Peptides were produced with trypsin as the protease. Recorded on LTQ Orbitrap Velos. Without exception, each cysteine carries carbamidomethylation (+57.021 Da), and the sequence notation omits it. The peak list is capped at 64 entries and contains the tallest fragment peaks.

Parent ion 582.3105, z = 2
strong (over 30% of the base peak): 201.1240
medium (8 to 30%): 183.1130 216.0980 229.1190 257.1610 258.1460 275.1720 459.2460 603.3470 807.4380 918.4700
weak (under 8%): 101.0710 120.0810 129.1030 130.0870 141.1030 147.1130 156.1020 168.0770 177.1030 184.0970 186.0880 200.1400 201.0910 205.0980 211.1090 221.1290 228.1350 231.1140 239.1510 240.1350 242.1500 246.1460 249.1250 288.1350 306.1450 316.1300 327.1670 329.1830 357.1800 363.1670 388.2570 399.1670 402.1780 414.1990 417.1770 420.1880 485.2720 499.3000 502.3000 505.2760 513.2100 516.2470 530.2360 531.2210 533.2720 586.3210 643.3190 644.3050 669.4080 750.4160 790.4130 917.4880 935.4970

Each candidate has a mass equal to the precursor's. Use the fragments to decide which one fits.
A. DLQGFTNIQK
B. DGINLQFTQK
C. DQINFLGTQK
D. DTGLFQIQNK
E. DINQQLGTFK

A: DLQGFTNIQK. Matched b and y ion counts: 11 for A, 2 for B, 4 for C, 2 for D and 3 for E.

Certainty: 99%
Peak identities:
201.12	a2
807.44	y7
258.15	y2-NH3
229.12	b2
216.10	int. TN
603.35	y5
275.17	y2
257.16	y2-H2O
459.25	y8-H2O++
918.47	y8-NH3
644.31	b6-H2O
502.30	y4
147.11	y1
388.26	y3
177.10	int. GF-CO
288.14	int. GFT-H2O
750.42	y6
200.14	int. NI-CO
242.15	int. LQ
120.08	imm(F)
228.14	int. NI
205.10	int. GF
129.10	y1-H2O
420.19	int. GFTN
935.50	y8
186.09	int. QG
329.18	a3
306.15	int. GFT
414.20	b4
363.17	int. FTN
357.18	b3
231.11	int. FT-H2O
586.32	y5-NH3
101.07	imm(Q)
130.09	y1-NH3
790.41	y7-NH3
211.11	b2-H2O
917.49	y8-H2O
249.13	int. FT
221.13	int. FT-CO
485.27	y4-NH3